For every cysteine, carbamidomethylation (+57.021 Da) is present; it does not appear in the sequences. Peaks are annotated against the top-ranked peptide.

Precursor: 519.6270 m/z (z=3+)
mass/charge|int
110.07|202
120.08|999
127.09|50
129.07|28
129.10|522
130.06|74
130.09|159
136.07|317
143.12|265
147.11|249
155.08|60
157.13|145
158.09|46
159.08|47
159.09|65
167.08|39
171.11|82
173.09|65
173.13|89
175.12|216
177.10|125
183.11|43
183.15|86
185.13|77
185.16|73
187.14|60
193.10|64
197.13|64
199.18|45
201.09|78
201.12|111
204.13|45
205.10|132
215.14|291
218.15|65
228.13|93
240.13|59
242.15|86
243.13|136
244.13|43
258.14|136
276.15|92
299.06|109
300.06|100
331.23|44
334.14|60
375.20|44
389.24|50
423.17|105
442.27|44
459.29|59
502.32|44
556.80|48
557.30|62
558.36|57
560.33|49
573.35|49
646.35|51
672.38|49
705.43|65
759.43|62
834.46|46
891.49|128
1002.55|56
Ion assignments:
ion	m/z
y1	147.11
y2	276.15
y3	389.24
y4	502.32
y5	573.35
y6	759.43
y8	1002.55
b2	243.13
y1-18	129.10
y1-17	130.09
y2-18	258.14
y2-17^2+	130.06
y9-18^2+	556.80
y9-17^2+	557.30
a2	215.14
W immonium	159.09
Top candidate: LEALQDKWALIEK (confidence 99%)
PTMs: none | Elemental formula: C72H117N17O21 | Monoisotopic mass: 1555.8610 Da | Share of listed intensity explained: 29% | Source protein: Serine/threonine protein phosphatase 2A regulatory subunit (PTTT1_LOCUS55656, A0A8J9SHK1) | Neutral mass: 1555.859 Da

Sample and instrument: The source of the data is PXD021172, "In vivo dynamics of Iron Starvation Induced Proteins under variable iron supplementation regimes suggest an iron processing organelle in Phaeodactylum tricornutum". Taxonomy: Phaeodactylum tricornutum. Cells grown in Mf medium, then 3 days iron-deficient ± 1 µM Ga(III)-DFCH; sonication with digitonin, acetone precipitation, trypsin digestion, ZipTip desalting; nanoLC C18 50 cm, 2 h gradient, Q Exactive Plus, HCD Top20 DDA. Experimental condition: material: cells. Protein digestion was performed with trypsin. Data were collected on Q Exactive Plus.